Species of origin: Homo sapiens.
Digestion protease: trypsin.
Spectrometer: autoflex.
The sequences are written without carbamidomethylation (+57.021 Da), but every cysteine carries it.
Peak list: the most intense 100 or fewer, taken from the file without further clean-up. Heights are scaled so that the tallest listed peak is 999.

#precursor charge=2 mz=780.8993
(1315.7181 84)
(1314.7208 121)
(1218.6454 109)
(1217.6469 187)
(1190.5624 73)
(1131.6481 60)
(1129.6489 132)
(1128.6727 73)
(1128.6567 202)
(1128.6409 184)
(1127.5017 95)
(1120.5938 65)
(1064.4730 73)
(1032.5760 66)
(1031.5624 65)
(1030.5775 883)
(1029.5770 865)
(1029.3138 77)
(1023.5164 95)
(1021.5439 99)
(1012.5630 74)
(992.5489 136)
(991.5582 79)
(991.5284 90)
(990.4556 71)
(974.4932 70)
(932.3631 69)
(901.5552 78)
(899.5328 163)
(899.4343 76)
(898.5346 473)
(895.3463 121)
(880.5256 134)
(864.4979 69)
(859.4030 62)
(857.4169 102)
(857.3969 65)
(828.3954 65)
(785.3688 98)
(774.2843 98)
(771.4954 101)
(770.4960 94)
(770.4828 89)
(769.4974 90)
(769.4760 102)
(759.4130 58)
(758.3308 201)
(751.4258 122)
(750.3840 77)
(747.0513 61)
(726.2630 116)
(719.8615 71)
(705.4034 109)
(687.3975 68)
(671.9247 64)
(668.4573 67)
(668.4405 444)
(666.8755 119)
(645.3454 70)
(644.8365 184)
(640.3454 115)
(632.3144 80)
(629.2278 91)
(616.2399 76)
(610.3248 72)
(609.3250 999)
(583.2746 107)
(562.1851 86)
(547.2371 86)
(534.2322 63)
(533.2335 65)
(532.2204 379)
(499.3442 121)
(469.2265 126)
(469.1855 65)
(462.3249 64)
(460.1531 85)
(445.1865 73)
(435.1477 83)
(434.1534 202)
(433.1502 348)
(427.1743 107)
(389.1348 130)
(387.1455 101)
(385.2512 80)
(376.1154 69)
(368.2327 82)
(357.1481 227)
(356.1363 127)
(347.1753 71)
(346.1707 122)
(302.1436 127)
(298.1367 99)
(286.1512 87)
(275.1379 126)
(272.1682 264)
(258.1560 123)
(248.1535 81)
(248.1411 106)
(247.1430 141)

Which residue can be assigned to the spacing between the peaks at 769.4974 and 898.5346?
The gap amounts to 129.0372; the matching residue is glutamate (E) at residue mass 129.0426.

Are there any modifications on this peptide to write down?
No.

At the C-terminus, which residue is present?
Arginine (R)

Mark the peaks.
y(2) 272.1682; y(3)-NH3 368.2327; y(3) 385.2512; b(3) 433.1502; b(3) isotope 434.1534; b(4) 532.2204; y(6) 668.4405; y(7) 769.4974; b(6)-H2O 774.2843; y(8)-H2O 880.5256; y(8) 898.5346; y(8) isotope 899.5328; b(8)-H2O 932.3631; y(9)-NH3 1012.5630; y(9) 1029.5770; y(9) isotope 1030.5775; y(10) 1128.6409; y(10) isotope 1129.6489; y(11) 1314.7208; y(11) isotope 1315.7181

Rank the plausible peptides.
DMWVMETGLLLPR, secure

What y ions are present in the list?
y2, y3, y6, y7, y8, y9, y10 and y11.

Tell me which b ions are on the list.
b3 and b4.